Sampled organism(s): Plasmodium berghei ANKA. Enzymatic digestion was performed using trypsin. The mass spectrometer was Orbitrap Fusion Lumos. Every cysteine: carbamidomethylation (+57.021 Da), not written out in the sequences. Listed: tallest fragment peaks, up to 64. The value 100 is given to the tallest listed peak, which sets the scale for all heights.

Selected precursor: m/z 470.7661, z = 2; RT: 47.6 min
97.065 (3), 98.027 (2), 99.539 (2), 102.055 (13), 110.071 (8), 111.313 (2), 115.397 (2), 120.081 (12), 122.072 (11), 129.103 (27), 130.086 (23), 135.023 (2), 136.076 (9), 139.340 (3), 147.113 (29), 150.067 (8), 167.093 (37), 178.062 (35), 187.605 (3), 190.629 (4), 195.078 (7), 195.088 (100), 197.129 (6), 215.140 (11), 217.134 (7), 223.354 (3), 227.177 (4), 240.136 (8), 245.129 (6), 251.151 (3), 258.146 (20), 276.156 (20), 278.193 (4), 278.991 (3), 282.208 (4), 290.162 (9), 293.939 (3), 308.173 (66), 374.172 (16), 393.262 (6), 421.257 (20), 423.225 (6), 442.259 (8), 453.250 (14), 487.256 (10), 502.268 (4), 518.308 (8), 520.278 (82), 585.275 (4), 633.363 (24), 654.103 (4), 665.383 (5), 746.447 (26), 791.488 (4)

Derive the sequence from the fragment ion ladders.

Precursor m/z 470.7661 at 2+ works out to 939.518 Da neutral mass.

y series, C-terminal end first, starting from the mass of water plus a proton (19.018):
y1 147.113: +128.095 = K
y2 276.156: +129.043 = E
y3 423.225: +147.069 = F
y4 520.278: +97.053 = P
y5 633.363: +113.085 = L/I
y6 746.447: +113.084 = L/I
Difference between MH+ and the last y ion: 194.08 = a gap that could be G + H

Reading the b ions from the N-terminus, with a proton (1.007) as the start:
b2 195.088: +194.081 = a gap that could be G + H
b3 308.173: +113.085 = L/I
b4 421.257: +113.084 = L/I
b5 518.308: +97.051 = P
b6 665.383: +147.075 = F
Interval from the last b ion to the full peptide (MH+ less H2O): 257.13 = a gap that could be A + W, or E + K, or R + T

Sequence with mass gaps: <gap 194.081>LLPFEK. L is written for L/I.

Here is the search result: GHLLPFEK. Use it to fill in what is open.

194.081: GH, 194.080 by calculation
Whole peptide: calculated 939.518 Da, measured 939.518.

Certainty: confident
Peak annotations: {"102.06": "E immonium", "110.07": "H immonium", "120.08": "F immonium", "129.10": "y1-H2O", "130.09": "y1-NH3", "147.11": "y1", "167.09": "a2", "195.09": "b2", "217.13": "int. PF-CO", "227.18": "int. LL", "245.13": "int. PF", "251.15": "int. HL", "258.15": "y2-H2O", "276.16": "y2", "290.16": "b3-H2O", "308.17": "b3", "374.17": "int. PFE", "393.26": "a4", "421.26": "b4", "423.23": "y3", "442.26": "y7^2+", "487.26": "int. LPFE", "502.27": "y4-H2O", "518.31": "b5", "520.28": "y4", "633.36": "y5", "665.38": "b6", "746.45": "y6"}